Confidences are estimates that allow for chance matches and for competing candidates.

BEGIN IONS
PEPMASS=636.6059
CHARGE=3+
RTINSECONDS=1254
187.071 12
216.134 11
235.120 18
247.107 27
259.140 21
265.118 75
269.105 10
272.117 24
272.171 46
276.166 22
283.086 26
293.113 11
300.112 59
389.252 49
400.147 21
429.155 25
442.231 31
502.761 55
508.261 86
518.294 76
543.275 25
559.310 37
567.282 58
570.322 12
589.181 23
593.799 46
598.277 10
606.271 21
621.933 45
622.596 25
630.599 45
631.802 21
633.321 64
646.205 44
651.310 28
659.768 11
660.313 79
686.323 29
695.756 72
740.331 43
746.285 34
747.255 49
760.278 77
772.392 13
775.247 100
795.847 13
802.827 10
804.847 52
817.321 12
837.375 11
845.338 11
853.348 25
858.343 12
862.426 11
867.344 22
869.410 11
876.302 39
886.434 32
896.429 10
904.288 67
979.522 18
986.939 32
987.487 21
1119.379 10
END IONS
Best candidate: C(pyrocam)REC(cam)GEETNRDELTR
Confidence: leaning, 75%
Next best: other (doubtful, 25%)
Neutral mass: 1906.796 Da
Interpreted peaks: 276.166 y2, 389.252 y3, 518.294 y4, 633.321 y5, 502.761 y8^2, 567.282 y9^2, 631.802 y10^2, 660.313 y11^2, 740.331 y12^2, 804.847 y13^2, 300.112 b2, 429.155 b3, 589.181 b4, 646.205 b5, 775.247 b6, 904.288 b7, 1119.379 b9, 695.756 b11^2, 760.278 b12^2, 867.344 b14^2, 259.140 y2-NH3, 772.392 y6-NH3, 886.434 y7-NH3, 987.487 y8-NH3, 651.310 y11-H2O^2, 795.847 y13-H2O^2, 283.086 b2-NH3, 858.343 b14-H2O^2, 272.117 a2, 747.255 a6, 876.302 a7, 630.599 p-H2O^3, 187.071 int GE

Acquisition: The analysed material came from Leishmania mexicana MHOM/GT/2001/U1103. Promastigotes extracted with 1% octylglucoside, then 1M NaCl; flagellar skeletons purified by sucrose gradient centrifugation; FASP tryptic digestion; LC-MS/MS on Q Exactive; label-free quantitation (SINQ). Sample details: strain: MHOM/GT/2001/U1103 Cas9 T7; material: flagellar skeletons (axonemes) of promastigotes; genotype: parental (Cas9 T7); extract: detergent- and salt-insoluble flagellar skeleton fraction. Proteins were proteolysed with trypsin. Precursors were fragmented using HCD; instrument: Q Exactive.